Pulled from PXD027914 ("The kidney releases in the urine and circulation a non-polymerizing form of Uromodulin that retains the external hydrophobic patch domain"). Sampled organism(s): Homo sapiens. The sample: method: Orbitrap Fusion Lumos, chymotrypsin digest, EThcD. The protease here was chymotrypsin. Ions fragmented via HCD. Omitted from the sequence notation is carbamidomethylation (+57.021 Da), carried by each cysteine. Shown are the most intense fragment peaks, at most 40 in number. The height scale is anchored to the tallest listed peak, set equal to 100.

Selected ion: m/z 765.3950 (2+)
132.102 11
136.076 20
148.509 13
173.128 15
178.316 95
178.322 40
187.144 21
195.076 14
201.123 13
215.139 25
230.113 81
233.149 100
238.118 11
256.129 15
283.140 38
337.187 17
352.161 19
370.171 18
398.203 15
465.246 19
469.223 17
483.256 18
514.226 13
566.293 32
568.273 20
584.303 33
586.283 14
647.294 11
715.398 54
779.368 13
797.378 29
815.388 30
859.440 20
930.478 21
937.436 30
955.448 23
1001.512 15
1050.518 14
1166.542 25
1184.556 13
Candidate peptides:
- TQPASVSGSPGQSITI, probability 99%
Molecular formula: C64H108N18O25
Theoretical neutral mass: 1528.7733 Da
Precursor error: +1.4 ppm
Explained intensity: 55%
Bond coverage: 7 of 15
Termini: one end was not made by the enzyme
Order not shown by the fragments: T1-Q2, P3-A4, S5-V6, S7-S9, P10-S13
Peak assignments:
ion	m/z
y1	132.102
y2	233.149
y7	715.398
b2	230.113
b4	398.203
b6	584.303
b9	815.388
b13	1184.556
y2-H2O	215.139
b6-H2O	566.293
b9-H2O	797.378
b13-H2O	1166.542
internal SI-CO	173.128
internal SI	201.123
internal PAS-H2O	238.118
internal PAS	256.129
internal PGQ	283.140
internal SPGQ	370.171
internal PGQSI	483.256